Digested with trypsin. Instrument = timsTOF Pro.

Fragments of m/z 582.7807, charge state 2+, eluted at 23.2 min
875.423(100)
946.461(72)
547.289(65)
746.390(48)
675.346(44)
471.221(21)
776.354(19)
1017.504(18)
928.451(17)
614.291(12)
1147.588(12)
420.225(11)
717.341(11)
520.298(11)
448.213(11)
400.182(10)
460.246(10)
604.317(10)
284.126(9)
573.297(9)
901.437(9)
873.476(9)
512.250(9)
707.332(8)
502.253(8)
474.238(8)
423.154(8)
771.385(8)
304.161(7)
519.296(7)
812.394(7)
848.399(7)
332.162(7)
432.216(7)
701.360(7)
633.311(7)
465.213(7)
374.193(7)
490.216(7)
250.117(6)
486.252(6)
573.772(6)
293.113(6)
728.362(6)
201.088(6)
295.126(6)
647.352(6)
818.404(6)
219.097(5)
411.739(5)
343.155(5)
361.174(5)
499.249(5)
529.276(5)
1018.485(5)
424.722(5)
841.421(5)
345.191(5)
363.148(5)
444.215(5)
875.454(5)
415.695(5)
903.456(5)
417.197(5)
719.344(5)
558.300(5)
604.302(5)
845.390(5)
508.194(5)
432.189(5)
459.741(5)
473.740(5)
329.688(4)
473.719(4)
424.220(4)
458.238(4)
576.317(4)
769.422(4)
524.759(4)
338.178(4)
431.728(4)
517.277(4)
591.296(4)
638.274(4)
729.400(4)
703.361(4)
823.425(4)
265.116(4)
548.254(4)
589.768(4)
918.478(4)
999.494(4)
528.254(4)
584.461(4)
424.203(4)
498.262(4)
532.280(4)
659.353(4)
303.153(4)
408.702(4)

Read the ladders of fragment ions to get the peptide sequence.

The precursor ion at m/z 582.7807 carries charge 2+, so its neutral mass is 1163.547 Da.

y series, reading in from the C-terminus, initial value water plus a proton (19.018):
y2 219.097: +200.079 = a mass that would fit A + E
y? 490.216: +271.119 = a mass that would fit D + R
y? 717.341: +227.125 = a mass that would fit A + R, or L/I + N, or Q + V
Taking the last y ion from MH+ leaves 447.21 = a gap (residues unknown)

b ladder as read from the N-terminus, with a proton (1.007) as the base:
b? 448.213: +447.206 = a gap (residues unknown)
b? 547.289: +99.076 = V
b? 604.302: +57.013 = G
b? 675.346: +71.044 = A
b? 746.390: +71.044 = A
b? 875.423: +129.033 = E
b? 946.461: +71.038 = A
b? 1017.504: +71.043 = A
Gap from the last b ion to MH+ - H2O: 129.04 = E

So far the sequence reads [447.206 Da]VGAAEAAE, with masses in place of the unread parts.

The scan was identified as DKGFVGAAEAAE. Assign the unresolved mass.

- DKGF: calculated 447.212, observed 447.206
Its calculated mass is 1163.546 Da, and the precursor gives 1163.547.

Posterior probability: 0.99
Fragment annotation: {"b9": 875.423, "b10": 946.461, "b5": 547.289, "b8": 746.390, "b7": 675.346, "b11": 1017.504, "b10-18": 928.451, "a4": 420.225, "y8": 717.341, "b4": 448.213, "b3-17": 284.126, "a5": 519.296, "b10-17^2+": 465.213, "y5": 490.216, "precursor-18^2+": 573.772, "b8-18": 728.362, "y2-18": 201.088, "a7": 647.352, "y2": 219.097, "b5-18": 529.276, "b6": 604.302, "b10^2+": 473.740, "a6": 576.317, "b7^2+": 338.178, "b11-18": 999.494}